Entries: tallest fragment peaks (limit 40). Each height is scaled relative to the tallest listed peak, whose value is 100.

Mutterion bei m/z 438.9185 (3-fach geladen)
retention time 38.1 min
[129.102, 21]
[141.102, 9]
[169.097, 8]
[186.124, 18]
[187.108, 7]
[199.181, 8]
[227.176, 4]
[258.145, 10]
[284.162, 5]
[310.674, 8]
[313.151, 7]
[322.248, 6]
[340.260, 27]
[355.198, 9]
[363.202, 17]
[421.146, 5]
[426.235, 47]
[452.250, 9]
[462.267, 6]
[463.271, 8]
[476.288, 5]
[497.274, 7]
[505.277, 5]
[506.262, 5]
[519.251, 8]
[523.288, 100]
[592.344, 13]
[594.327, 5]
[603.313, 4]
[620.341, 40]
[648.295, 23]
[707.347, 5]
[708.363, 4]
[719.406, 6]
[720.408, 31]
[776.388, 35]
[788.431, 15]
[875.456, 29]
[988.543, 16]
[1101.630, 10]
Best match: NVILVKEENTR, probability 99%
Molecular formula: C56H99N17O19 | Matched intensity: 27% | Backbone bonds with an ion: 7 of 10 | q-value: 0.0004 | Protein match: Glycerol-3-phosphate acyltransferase 2, mitochondrial (GPAT2, Q6NUI2) | Position in protein: 74-84 | Order taken from the database: N1-V2, N9-R11
Fragment annotation: {"y4": 519.251, "y5": 648.295, "y6": 776.388, "y7": 875.456, "y8": 988.543, "y9": 1101.630, "b8 2+": 463.271, "y10-NH3 2+": 592.344, "a2": 186.124}

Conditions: Organism of origin: Homo sapiens. Sample conditions: material: primary tumor tissue (colon); clinical group: colorectal adenocarcinoma; extract: HLA class I peptides (W6/32 immunoprecipitation). The peptides went into the measurement without being digested by a protease. Acquisition was done on Orbitrap Ascend.